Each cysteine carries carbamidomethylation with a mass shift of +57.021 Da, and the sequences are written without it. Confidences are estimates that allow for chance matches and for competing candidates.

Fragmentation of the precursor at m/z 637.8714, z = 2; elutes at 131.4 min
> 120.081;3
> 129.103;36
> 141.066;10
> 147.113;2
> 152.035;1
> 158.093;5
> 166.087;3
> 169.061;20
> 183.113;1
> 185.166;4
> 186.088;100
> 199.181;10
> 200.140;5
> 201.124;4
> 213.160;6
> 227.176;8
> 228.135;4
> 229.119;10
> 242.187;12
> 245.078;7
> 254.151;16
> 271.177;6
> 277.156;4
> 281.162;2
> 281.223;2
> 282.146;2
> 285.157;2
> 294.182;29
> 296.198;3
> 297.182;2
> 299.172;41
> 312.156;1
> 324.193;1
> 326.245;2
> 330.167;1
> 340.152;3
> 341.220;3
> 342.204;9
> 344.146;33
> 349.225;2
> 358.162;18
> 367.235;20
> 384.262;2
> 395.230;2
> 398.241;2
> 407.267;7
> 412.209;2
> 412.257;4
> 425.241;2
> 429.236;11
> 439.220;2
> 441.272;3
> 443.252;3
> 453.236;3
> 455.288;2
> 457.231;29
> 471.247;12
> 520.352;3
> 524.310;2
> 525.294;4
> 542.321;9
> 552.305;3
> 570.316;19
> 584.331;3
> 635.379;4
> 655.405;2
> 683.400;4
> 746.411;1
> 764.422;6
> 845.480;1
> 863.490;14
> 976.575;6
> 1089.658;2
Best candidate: ANLIVEDLLKF (prob. 99%)
Mods: none | Elemental formula: C60H99N13O17 | Bond coverage: 9 of 10 | Source protein: 1-deoxy-D-xylulose-5-phosphate synthase (dxs, D5RBB8) | Observed mass: 1273.728 Da | Order not shown by the fragments: A1-N2
Ion assignments: 120.081 = imm. F, 158.093 = a2, 166.087 = y1, 169.061 = b2-17, 185.166 = internal IV-28, 186.088 = b2, 199.181 = internal LI-28, 200.140 = internal NL-28, 201.124 = internal VE-28, 213.160 = internal IV, 227.176 = internal LI, 228.135 = internal NL, 229.119 = internal VE, 242.187 = internal LK, 245.078 = internal ED, 271.177 = a3, 277.156 = y2-17, 281.162 = b3-18, 282.146 = b3-17, 294.182 = y2, 299.172 = b3, 324.193 = internal IVE-18, 326.245 = internal LIV, 340.152 = internal EDL-18, 341.220 = internal NLI, 342.204 = internal IVE, 344.146 = internal VED, 358.162 = internal EDL, 384.262 = a4, 395.230 = b4-17, 407.267 = y3, 412.257 = b4, 455.288 = internal LIVE, 457.231 = internal IVED, 471.247 = internal EDLL, 520.352 = y4, 635.379 = y5, 746.411 = y6-18, 764.422 = y6, 845.480 = y7-18, 863.490 = y7, 976.575 = y8, 1089.658 = y9

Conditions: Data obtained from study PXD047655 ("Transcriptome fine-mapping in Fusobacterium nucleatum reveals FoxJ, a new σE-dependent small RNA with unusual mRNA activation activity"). The sample material stems from Fusobacterium nucleatum subsp. nucleatum ATCC 23726. enzyme=trypsin. Which instrument and fragmentation? Orbitrap Fusion and HCD.